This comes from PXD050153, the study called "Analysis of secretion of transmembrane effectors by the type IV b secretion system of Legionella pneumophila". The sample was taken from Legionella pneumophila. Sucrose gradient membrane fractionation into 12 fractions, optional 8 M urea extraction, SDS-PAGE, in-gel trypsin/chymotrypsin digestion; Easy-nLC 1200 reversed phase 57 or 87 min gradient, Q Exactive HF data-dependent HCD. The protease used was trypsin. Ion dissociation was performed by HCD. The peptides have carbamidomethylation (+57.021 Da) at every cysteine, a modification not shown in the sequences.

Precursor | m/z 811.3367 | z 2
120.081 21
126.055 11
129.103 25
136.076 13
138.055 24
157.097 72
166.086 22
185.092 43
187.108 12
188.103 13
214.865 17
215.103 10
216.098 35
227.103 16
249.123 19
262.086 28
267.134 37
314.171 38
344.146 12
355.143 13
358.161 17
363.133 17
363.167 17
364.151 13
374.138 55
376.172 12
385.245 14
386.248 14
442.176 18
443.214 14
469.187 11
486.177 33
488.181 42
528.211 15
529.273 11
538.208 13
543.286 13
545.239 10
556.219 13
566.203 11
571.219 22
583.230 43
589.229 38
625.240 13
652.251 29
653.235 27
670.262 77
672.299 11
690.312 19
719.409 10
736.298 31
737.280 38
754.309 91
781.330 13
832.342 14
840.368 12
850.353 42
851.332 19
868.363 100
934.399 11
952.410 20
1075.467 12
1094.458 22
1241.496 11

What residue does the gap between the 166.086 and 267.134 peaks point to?
They sit 101.048 apart, and that matches threonine (T) (residue mass 101.048).

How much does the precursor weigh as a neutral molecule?
Applying (m/z − 1.00728) × 2 yields 1620.659 Da.

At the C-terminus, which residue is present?
F = phenylalanine.

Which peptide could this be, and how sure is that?
SPPCGGNPTPEM(ox)NTF
Chance of being right: 99%
Next best: none found

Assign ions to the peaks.
120.081 imm F; 157.097 a2; 166.086 y1; 185.092 b2; 188.103 NT-CO internal; 216.098 NT internal; 227.103 PE internal; 249.123 y2-H2O; 262.086 M(ox)N internal; 267.134 y2; 355.143 PPC internal; 363.133 M(ox)NT internal; 363.167 y3-H2O; 364.151 y3-NH3; 374.138 PEM(ox) internal; 442.176 b4; 469.187 PPCGG internal; 486.177 PCGGN internal; 488.181 PEM(ox)N internal; 528.211 y4; 538.208 b6-H2O; 556.219 b6; 583.230 PPCGGN internal; 589.229 PEM(ox)NT internal; 652.251 b7-H2O; 653.235 b7-NH3; 670.262 b7; 690.312 y6-CH4SO; 736.298 y6-H2O; 737.280 y6-NH3; 754.309 y6; 840.368 a9; 850.353 b9-H2O; 851.332 b9-NH3; 868.363 b9; 934.399 y8-H2O; 952.410 y8; 1094.458 b11; 1241.496 b12